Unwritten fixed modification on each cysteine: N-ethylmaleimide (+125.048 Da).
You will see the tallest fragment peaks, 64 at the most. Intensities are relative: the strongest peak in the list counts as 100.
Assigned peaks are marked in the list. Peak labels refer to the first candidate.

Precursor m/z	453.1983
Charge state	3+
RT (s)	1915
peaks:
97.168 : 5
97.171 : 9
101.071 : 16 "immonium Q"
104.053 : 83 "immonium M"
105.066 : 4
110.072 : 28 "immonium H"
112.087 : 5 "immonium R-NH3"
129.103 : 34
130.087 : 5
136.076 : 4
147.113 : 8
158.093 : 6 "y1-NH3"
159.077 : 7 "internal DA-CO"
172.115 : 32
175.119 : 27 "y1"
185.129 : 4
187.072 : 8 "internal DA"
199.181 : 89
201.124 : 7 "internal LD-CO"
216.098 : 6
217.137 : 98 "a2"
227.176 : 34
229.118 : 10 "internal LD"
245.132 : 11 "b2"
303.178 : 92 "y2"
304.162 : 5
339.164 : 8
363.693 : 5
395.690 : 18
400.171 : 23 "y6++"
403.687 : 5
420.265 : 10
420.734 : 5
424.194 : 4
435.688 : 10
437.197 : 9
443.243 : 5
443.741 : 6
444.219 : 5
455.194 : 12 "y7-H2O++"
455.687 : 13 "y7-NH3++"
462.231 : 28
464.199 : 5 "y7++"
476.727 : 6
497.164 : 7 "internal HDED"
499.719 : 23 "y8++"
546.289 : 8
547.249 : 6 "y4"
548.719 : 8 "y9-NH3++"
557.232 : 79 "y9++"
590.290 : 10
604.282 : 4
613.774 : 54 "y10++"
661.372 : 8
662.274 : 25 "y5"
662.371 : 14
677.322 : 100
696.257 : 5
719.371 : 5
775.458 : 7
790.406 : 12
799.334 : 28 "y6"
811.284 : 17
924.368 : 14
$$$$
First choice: MLDAQHDEDQR
Posterior probability: 99%
Molecular formula: C53H84N18O22S | Explained intensity: 55% | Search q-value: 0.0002 | From protein: Coatomer subunit beta (betaCOP, P45437) | Protein's organism: Drosophila melanogaster | Neutral mass: 1356.573 Da
Apparently also in the isolation window: LLSQGTER/2 at m/z 452.25, with b2 227.176, y2 304.162, y4 462.231, y5 590.290, y6 677.322, y7 790.406

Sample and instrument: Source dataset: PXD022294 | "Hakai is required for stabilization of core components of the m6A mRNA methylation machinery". Sample source (organism): Drosophila melanogaster. Experimental condition: strain: S2R+; material: cells; genotype: control knockdown (lacZ dsRNA). Digestion enzyme: trypsin. Run on Q Exactive Plus, fragmented with HCD.